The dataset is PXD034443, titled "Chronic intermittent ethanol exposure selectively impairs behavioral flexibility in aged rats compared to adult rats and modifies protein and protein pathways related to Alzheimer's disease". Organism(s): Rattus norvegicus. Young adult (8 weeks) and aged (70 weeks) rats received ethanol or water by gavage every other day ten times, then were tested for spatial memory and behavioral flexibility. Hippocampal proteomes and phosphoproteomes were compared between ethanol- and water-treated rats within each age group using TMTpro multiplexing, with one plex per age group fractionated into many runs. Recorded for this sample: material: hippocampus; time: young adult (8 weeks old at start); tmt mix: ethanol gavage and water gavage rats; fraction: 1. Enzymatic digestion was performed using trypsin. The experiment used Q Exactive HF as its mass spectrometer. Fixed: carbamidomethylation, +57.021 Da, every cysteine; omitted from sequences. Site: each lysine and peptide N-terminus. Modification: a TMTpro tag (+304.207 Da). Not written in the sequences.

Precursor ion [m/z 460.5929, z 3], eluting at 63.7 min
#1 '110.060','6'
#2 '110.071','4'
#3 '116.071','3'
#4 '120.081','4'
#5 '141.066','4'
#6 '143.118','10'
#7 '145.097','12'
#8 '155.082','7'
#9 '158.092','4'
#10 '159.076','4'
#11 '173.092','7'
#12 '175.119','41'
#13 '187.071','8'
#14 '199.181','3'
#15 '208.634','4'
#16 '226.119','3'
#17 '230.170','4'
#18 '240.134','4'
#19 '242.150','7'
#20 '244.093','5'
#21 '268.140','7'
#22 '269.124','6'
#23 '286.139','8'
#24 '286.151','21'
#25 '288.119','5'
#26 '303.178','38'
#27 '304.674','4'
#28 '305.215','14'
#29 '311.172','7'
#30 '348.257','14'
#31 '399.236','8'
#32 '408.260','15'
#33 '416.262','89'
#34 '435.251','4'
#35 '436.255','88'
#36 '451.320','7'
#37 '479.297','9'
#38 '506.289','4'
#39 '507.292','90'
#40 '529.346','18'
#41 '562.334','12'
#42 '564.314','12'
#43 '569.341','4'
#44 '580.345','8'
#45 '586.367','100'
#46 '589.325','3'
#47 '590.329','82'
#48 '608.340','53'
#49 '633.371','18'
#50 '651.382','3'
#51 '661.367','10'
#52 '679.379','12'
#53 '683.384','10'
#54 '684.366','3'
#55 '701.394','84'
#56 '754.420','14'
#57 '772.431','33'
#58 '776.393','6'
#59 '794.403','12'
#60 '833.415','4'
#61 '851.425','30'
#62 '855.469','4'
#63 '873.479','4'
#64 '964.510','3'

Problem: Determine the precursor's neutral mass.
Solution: (m/z − 1.00728) × 3 = 1378.757 Da.

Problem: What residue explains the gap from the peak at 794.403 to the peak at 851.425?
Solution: The peaks are 57.022 apart, matching glycine (G) with residue mass 57.021.

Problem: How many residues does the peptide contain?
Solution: Peptide length = 10 residues.

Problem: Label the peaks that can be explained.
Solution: y1-NH3 at 158.092, y1 at 175.119, y3^2 at 208.634, y2-NH3 at 286.151, y2 at 303.178, whole tag at 305.215, y3-NH3 at 399.236, y3 at 416.262, y4 at 529.346, y5-NH3 at 569.341, y5 at 586.367, b5-H2O at 776.393, b5 at 794.403, b6-H2O at 833.415, b6 at 851.425, b7 at 964.510

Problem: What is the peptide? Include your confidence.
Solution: SPASM[+15.9949]GIIQR
Certainty: high

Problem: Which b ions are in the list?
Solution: b5, b6 and b7.

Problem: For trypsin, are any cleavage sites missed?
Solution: Missed sites: 0.